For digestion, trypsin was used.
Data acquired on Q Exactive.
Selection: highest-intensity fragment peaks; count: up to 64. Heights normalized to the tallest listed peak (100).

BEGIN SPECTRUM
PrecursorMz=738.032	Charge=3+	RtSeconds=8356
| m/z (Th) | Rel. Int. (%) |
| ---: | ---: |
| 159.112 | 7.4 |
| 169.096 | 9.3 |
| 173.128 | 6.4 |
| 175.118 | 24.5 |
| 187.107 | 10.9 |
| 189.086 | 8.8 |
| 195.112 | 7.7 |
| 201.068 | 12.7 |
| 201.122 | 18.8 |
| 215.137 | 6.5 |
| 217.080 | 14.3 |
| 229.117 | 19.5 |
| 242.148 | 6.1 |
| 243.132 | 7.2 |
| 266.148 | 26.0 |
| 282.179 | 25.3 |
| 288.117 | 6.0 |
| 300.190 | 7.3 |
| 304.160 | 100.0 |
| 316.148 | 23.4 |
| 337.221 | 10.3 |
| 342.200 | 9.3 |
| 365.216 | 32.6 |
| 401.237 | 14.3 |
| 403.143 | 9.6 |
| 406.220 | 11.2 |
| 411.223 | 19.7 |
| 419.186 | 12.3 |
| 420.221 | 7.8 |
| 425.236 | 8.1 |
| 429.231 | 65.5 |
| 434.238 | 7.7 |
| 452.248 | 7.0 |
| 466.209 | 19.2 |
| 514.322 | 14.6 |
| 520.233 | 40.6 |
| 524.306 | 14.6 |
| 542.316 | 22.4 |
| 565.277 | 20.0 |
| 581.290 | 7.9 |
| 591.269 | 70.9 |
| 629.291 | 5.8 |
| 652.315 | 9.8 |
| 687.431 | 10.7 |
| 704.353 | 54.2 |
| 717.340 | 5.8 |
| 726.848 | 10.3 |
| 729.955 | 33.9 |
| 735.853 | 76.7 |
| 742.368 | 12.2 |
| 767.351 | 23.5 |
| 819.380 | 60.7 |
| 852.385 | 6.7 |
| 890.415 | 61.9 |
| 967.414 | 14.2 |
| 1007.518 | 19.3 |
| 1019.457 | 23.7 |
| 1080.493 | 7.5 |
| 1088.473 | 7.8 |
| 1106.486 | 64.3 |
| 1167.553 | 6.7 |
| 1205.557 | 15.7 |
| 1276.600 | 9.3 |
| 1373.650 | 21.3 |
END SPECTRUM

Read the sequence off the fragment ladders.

The precursor has m/z 738.032 and charge 3+, which gives a neutral mass of 2211.074 Da.

We read the y series from the C-terminus, starting from water plus a proton (19.018):
y1 175.118: +156.100 = R
y2 304.160: +129.042 = E
y3 419.186: +115.026 = D
y4 520.233: +101.047 = T
y5 591.269: +71.036 = A
y6 704.353: +113.084 = L/I
y7 819.380: +115.027 = D
y8 890.415: +71.035 = A
y9 1019.457: +129.042 = E
y10 1106.486: +87.029 = S
y11 1205.557: +99.071 = V
y12 1276.600: +71.043 = A
y13 1373.650: +97.050 = P
The gap from the last y ion to the whole peptide (MH+) is 838.43, which corresponds to unidentified residues

b series, read from the N-terminus, beginning at a proton (1.007):
b2 201.122: +200.115 = perhaps L/I + S, or T + V (order unknown)
b3 300.190: +99.068 = V
b4 429.231: +129.041 = E
b5 542.316: +113.085 = L/I
b ion 1007.518: +465.202 = unidentified residues

From b 542.316, y 1373.650 and the neutral mass: 297.12 = unidentified residues

That gives [gap 200.115]VEL[gap 297.12]PAVSEADLATDER; these steps do not settle the rest. L = Leu or Ile.

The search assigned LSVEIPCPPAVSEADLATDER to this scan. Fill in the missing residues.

Gap 200.115 -> LS (200.116)
Gap 297.12 -> PCP (297.115)
The whole peptide comes to 2211.073 Da, against 2211.074 measured.

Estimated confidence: firm
Fragment matches: 159.112 internal-SV-CO | 169.096 internal-PA | 173.128 a2 | 175.118 y1 | 187.107 internal-SV | 189.086 internal-SE-CO | 195.112 internal-PP | 201.068 internal-PC | 201.122 b2 | 215.137 internal-EI-CO | 217.080 internal-SE | 229.117 internal-VE | 243.132 internal-EI | 266.148 internal-PPA | 282.179 b3-H2O | 288.117 internal-SEA | 300.190 b3 | 304.160 y2 | 316.148 internal-SVE | 342.200 internal-VEI | 365.216 internal-PPAV | 401.237 a4 | 403.143 internal-SEAD | 411.223 b4-H2O | 419.186 y3 | 429.231 b4 | 452.248 internal-PPAVS | 466.209 internal-PCPPA | 514.322 a5 | 520.233 y4 | 524.306 b5-H2O | 542.316 b5 | 565.277 internal-PCPPAV | 581.290 internal-PPAVSE | 591.269 y5 | 704.353 y6 | 726.848 y14-H2O(2+) | 735.853 y14(2+) | 819.380 y7 | 890.415 y8 | 1007.518 b10 | 1019.457 y9 | 1088.473 y10-H2O | 1106.486 y10 | 1205.557 y11 | 1276.600 y12 | 1373.650 y13